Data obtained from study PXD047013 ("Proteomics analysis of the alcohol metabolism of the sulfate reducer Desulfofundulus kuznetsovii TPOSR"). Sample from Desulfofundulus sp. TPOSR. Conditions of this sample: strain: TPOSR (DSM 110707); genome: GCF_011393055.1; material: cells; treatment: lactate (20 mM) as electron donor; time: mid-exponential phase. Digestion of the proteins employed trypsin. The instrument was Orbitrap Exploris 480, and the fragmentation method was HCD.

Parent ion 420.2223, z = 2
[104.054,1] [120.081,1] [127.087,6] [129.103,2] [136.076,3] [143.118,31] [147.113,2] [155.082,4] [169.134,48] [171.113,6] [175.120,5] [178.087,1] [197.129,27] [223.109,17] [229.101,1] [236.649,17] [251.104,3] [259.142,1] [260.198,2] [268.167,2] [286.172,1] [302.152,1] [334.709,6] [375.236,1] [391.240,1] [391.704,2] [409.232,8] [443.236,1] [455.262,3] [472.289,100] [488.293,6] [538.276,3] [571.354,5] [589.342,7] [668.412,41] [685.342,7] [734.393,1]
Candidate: SYTPMLK
Certainty: 0.80
Other candidates: anything else, probability 0.20
Precursor neutral mass: 838.430 Da
Peak identities:
[104.054,1] [M immonium] [120.081,1] [?] [127.087,6] [?] [129.103,2] [y1-H2O] [136.076,3] [Y immonium] [143.118,31] [?] [147.113,2] [y1] [155.082,4] [?] [169.134,48] [?] [171.113,6] [?] [175.120,5] [?] [178.087,1] [?] [197.129,27] [?] [223.109,17] [a2] [229.101,1] [?] [236.649,17] [?] [251.104,3] [b2] [259.142,1] [?] [260.198,2] [y2] [268.167,2] [?] [286.172,1] [y5-H2O^2] [302.152,1] [?] [334.709,6] [?] [375.236,1] [?] [391.240,1] [y3] [391.704,2] [?] [409.232,8] [?] [443.236,1] [?] [455.262,3] [?] [472.289,100] [?] [488.293,6] [y4] [538.276,3] [?] [571.354,5] [?] [589.342,7] [y5] [668.412,41] [?] [685.342,7] [?] [734.393,1] [y6-H2O]